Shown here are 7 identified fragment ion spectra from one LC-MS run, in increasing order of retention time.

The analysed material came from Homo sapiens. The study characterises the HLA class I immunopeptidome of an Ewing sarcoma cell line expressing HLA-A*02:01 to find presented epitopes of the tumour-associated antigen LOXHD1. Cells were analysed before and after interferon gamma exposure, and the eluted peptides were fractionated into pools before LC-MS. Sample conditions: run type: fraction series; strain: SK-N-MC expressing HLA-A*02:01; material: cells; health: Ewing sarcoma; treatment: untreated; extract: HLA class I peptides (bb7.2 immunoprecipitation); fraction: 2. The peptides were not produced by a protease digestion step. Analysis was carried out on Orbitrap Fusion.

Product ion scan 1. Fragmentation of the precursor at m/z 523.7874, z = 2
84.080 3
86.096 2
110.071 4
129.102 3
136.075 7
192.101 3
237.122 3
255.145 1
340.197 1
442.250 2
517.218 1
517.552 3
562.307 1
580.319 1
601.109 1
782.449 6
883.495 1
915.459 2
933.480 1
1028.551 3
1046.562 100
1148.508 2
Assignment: YTTNKVHAI
Confidence in the match: high, 99%
Formula: C47H75N13O14
Share of listed intensity explained: 86%
Neutral mass: 1045.560 Da
Order not fixed by the main ion series: T3-V6, H7-A8
Assignments: 84.08 (K-NH3 immonium) | 86.10 (L/I immonium) | 110.07 (H immonium) | 136.08 (Y immonium) | 237.12 (a2) | 340.20 (y3) | 442.25 (y8++) | 782.45 (y7) | 883.50 (y8) | 915.46 (b8) | 1046.56 (precursor)

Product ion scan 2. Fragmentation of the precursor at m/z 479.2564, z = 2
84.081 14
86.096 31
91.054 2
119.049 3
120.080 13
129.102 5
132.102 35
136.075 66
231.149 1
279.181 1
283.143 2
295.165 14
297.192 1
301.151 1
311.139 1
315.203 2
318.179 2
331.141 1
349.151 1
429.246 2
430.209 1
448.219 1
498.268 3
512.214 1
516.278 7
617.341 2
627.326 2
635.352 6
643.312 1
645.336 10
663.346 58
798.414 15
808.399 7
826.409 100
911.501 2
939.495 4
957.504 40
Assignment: KSVGGSFYL
Confidence in the match: high, 99%
Formula: C45H68N10O13
Share of listed intensity explained: 94%
Protein: Mitochondrial import inner membrane translocase subunit TIM16 (PAM16, Q9Y3D7)
Species: Homo sapiens
Neutral mass: 956.498 Da
Order not fixed by the main ion series: K1-V3
Assignments: 84.08 (K-NH3 immonium) | 86.10 (L/I immonium) | 120.08 (F immonium) | 132.10 (y1) | 136.08 (Y immonium) | 283.14 (int. FY-CO) | 295.17 (y2) | 297.19 (b3-H2O) | 301.15 (int. SVGG) | 311.14 (int. FY) | 315.20 (b3) | 349.15 (int. GGSF) | 429.25 (b5) | 498.27 (b6-H2O) | 516.28 (b6) | 635.35 (a7) | 643.31 (y6) | 645.34 (b7-H2O) | 663.35 (b7) | 798.41 (a8) | 808.40 (b8-H2O) | 826.41 (b8) | 957.50 (precursor)

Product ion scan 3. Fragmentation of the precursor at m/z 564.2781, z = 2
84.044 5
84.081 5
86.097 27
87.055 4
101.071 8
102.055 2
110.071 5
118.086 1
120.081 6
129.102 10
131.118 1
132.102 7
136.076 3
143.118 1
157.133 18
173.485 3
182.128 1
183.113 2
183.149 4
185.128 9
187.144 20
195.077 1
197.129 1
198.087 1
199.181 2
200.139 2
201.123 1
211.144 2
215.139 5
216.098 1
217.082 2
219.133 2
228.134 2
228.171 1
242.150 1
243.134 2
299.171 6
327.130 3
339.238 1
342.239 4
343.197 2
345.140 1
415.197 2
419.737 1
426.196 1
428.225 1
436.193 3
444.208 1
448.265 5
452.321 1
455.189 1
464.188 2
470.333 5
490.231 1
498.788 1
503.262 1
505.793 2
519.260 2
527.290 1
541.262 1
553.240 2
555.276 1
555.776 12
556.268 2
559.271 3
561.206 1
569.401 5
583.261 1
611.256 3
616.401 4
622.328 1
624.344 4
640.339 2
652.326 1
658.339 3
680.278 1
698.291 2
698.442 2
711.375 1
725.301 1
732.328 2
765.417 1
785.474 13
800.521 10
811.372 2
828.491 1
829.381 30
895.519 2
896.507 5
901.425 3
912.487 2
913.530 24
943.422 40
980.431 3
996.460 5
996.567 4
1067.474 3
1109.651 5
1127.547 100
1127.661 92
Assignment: ALNPNDHFSL
Confidence in the match: high, 99%
Formula: C50H74N14O16
Share of listed intensity explained: 45%
Protein: Protocadherin gamma-A2 (PCDHGA2, Q9Y5H1)
Species: Homo sapiens
Neutral mass: 1126.542 Da
Order not fixed by the main ion series: A1-L2, N5-D6, H7-F8
Assignments: 86.10 (L/I immonium) | 87.06 (N immonium) | 110.07 (H immonium) | 120.08 (F immonium) | 132.10 (y1) | 157.13 (a2) | 185.13 (b2) | 201.12 (y2-H2O) | 219.13 (y2) | 299.17 (b3) | 327.13 (int. PND) | 415.20 (y7++) | 464.19 (int. PNDH) | 503.26 (y4) | 555.28 (precursor-H2O++) | 611.26 (int. PNDHF) | 698.29 (int. PNDHFS) | 732.33 (y6) | 811.37 (y7-H2O) | 829.38 (y7) | 943.42 (y8) | 996.46 (b9) | 1127.55 (precursor)
Another precursor seems to contribute: TLQSEVKPIL [z=2] - 215.14 (b2) | 342.24 (y3) | 343.20 (b3) | 470.33 (y4) | 559.27 (b5) | 569.40 (y5) | 658.34 (b6) | 698.44 (y6) | 785.47 (y7) | 913.53 (y8) | 996.57 (b9)

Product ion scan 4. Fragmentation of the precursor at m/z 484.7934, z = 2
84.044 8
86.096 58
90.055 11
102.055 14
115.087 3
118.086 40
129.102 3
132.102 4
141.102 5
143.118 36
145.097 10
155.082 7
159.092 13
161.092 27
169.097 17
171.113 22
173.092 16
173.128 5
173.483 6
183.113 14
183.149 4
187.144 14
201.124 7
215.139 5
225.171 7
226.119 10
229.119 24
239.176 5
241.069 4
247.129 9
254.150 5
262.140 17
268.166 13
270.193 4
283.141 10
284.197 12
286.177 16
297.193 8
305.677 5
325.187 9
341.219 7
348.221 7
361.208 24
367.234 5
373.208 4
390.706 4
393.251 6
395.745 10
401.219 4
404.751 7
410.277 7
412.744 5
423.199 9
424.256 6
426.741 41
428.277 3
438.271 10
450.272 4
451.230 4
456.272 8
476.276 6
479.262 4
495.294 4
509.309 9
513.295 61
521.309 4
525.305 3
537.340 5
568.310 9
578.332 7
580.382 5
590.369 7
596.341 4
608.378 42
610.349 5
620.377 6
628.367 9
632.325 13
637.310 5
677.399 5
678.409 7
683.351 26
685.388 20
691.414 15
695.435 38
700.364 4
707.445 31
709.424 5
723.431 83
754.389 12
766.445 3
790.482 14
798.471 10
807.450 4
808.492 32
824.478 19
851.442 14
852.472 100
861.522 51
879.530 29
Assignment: GLLGPAVVTAA
Confidence in the match: high, 99%
Formula: C44H77N11O13
Share of listed intensity explained: 38%
Protein: BOS complex subunit NOMO2 (NOMO2, Q5JPE7)
Species: Homo sapiens
Neutral mass: 967.572 Da
Order not fixed by the main ion series: G1-L2
Assignments: 86.10 (L/I immonium) | 90.06 (y1) | 143.12 (a2) | 161.09 (y2) | 171.11 (b2) | 226.12 (int. GPA) | 262.14 (y3) | 268.17 (int. LGP) | 284.20 (b3) | 325.19 (int. GPAV) | 341.22 (b4) | 361.21 (y4) | 367.23 (int. PAVV) | 410.28 (a5) | 438.27 (b5) | 476.28 (precursor-NH3++) | 509.31 (b6) | 580.38 (a7) | 590.37 (b7-H2O) | 608.38 (b7) | 628.37 (y7) | 685.39 (y8) | 707.45 (b8) | 790.48 (b9-H2O) | 798.47 (y9) | 808.49 (b9) | 861.52 (b10-H2O) | 879.53 (b10)

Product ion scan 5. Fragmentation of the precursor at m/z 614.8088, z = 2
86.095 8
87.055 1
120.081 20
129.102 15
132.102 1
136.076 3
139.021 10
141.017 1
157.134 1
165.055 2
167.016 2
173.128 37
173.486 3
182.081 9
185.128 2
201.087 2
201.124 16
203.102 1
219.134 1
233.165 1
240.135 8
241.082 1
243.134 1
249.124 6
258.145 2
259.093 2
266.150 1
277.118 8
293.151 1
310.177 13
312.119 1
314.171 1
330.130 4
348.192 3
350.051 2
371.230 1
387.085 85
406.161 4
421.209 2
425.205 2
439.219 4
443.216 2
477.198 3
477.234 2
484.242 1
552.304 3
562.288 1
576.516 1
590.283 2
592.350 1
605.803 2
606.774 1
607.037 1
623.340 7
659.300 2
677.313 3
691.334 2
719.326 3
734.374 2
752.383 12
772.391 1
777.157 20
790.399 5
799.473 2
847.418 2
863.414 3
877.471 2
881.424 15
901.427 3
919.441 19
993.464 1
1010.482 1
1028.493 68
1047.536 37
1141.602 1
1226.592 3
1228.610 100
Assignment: SLFEEALEKY
Confidence in the match: high, 99%
Formula: C57H85N11O19
Share of listed intensity explained: 72%
Protein: Metastasis-associated protein MTA3 (MTA3, Q9BTC8)
Species: Homo sapiens
Neutral mass: 1227.603 Da
Order not fixed by the main ion series: S1-L2
Assignments: 86.10 (L/I immonium) | 120.08 (F immonium) | 136.08 (Y immonium) | 157.13 (int. AL-CO) | 173.13 (a2) | 182.08 (y1) | 185.13 (int. AL) | 201.09 (int. EA) | 201.12 (b2) | 240.14 (int. EK-H2O) | 241.08 (int. EE-H2O) | 243.13 (int. LE) | 249.12 (int. FE-CO) | 258.15 (int. EK) | 259.09 (int. EE) | 277.12 (int. FE) | 293.15 (y2-NH3) | 310.18 (y2) | 312.12 (int. EEA-H2O) | 314.17 (int. EAL) | 330.13 (int. EEA) | 348.19 (b3) | 371.23 (int. LEK) | 406.16 (int. FEE) | 421.21 (y3-H2O) | 439.22 (y3) | 443.22 (int. EEAL) | 477.20 (int. FEEA) | 477.23 (b4) | 552.30 (y4) | 562.29 (y9-H2O++) | 605.80 (precursor-H2O++) | 623.34 (y5) | 659.30 (b6-H2O) | 677.31 (b6) | 734.37 (y6-H2O) | 752.38 (y6) | 772.39 (b7-H2O) | 790.40 (b7) | 863.41 (y7-H2O) | 881.42 (y7) | 901.43 (b8-H2O) | 919.44 (b8) | 1010.48 (y8-H2O) | 1028.49 (y8) | 1047.54 (b9) | 1228.61 (precursor)

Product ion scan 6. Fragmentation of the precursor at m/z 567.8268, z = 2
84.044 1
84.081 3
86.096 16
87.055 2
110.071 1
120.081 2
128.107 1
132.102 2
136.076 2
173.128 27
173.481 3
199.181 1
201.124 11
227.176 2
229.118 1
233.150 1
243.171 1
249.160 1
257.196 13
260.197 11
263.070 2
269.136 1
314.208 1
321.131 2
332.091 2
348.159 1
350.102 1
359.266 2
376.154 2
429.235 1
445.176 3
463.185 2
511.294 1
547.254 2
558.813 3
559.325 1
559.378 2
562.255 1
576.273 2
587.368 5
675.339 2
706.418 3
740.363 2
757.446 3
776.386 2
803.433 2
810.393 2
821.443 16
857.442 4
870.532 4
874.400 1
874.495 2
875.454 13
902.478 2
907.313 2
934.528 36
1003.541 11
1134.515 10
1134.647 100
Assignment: SLLDM[Oxidation]SLVKL
Confidence in the match: high, 99%
Formula: C50H91N11O16S
Share of listed intensity explained: 81%
Protein: Cell division cycle-associated protein 4 (CDCA4, Q9BXL8)
Species: Homo sapiens
Neutral mass: 1133.639 Da
Order not fixed by the main ion series: S1-L2, S6-L7
Assignments: 84.08 (K-NH3 immonium) | 86.10 (L/I immonium) | 132.10 (y1) | 173.13 (a2) | 199.18 (int. LL-CO) | 201.12 (b2) | 227.18 (int. LL) | 229.12 (int. LD) | 243.17 (y2-NH3) | 260.20 (y2) | 263.07 (int. DM[Oxidation]) | 314.21 (b3) | 332.09 (int. DM[Oxidation]S-H2O) | 348.16 (int. M[Oxidation]SL) | 350.10 (int. DM[Oxidation]S) | 359.27 (y3) | 376.15 (int. LDM[Oxidation]) | 429.24 (b4) | 463.19 (int. LDM[Oxidation]S) | 559.38 (y5) | 576.27 (b5) | 706.42 (y6) | 757.45 (y7-CH4SO) | 776.39 (b7) | 803.43 (y7-H2O) | 821.44 (y7) | 857.44 (b8-H2O) | 870.53 (y8-CH4SO) | 875.45 (b8) | 934.53 (y8) | 1003.54 (b9) | 1134.65 (precursor)

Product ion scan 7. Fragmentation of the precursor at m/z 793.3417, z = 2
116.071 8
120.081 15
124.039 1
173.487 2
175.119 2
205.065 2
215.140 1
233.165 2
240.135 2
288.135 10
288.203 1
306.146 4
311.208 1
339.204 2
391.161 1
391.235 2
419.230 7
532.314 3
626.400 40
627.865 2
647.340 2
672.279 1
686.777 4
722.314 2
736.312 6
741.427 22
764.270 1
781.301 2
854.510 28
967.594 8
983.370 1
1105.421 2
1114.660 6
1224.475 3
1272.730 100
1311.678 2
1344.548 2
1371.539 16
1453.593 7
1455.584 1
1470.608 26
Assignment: GM[Oxidation]FENWNSNQFVP
Confidence in the match: fairly high, 90%
Formula: C71H96N18O22S
Share of listed intensity explained: 26%
Protein: Aryl hydrocarbon receptor (AHR, P35869)
Species: Homo sapiens
Neutral mass: 1584.669 Da
Order not fixed by the main ion series: G1-M2, F3-W6, N7-Q10
Assignments: 116.07 (y1) | 120.08 (F immonium) | 205.07 (b2) | 215.14 (y2) | 288.14 (b3-CH4SO) | 391.16 (int. FEN) | 764.27 (b6-NH3) | 781.30 (b6) | 1224.48 (b10) | 1371.54 (b11) | 1453.59 (b12-NH3) | 1470.61 (b12)